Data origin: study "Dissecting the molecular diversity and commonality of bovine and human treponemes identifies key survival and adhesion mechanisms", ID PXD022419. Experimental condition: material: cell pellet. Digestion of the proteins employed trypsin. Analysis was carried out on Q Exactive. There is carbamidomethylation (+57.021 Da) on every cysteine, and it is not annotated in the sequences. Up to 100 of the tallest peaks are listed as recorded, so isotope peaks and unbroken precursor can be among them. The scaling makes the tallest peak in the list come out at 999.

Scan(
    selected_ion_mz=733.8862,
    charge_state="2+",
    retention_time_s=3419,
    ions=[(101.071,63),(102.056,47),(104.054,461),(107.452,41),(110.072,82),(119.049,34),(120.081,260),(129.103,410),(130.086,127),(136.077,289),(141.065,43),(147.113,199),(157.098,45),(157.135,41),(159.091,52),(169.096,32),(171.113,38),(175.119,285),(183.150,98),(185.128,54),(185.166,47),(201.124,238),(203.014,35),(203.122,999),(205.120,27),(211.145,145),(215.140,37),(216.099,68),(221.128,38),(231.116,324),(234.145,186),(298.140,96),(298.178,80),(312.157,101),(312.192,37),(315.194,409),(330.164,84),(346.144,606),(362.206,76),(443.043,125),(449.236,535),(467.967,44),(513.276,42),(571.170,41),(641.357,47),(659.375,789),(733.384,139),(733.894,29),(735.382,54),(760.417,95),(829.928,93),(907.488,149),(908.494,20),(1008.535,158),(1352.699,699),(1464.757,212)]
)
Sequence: MVDLTFTPISQSK
Posterior probability: 99%
Runners-up: none found
Elemental formula: C65H107N15O21S
Calculated mass: 1465.7487 Da
Precursor error: +6.3 ppm
Share of listed intensity explained: 67%
Backbone bonds with an ion: 10 of 12
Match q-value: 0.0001
Protein: DUF2804 family protein (FUT82_05505, A0A0B7GUL0)
Position in protein: 299-311
Identified fragments:
101.071 → Q immonium
104.054 → M immonium
120.081 → F immonium
129.103 → y1-18
130.086 → y1-17
147.113 → y1
183.150 → int(PI-28)
201.124 → int(IS)
203.122 → a2
211.145 → int(PI)
215.140 → int(LT)
216.099 → int(SQ)
231.116 → b2
234.145 → y2
298.178 → int(PIS)
312.157 → int(DLT-18)
312.192 → int(TPI)
330.164 → int(DLT)
346.144 → b3
362.206 → y3
449.236 → y4
641.357 → y6-18
659.375 → y6
760.417 → y7
907.488 → y8
908.494 → y8 iso1
1008.535 → y9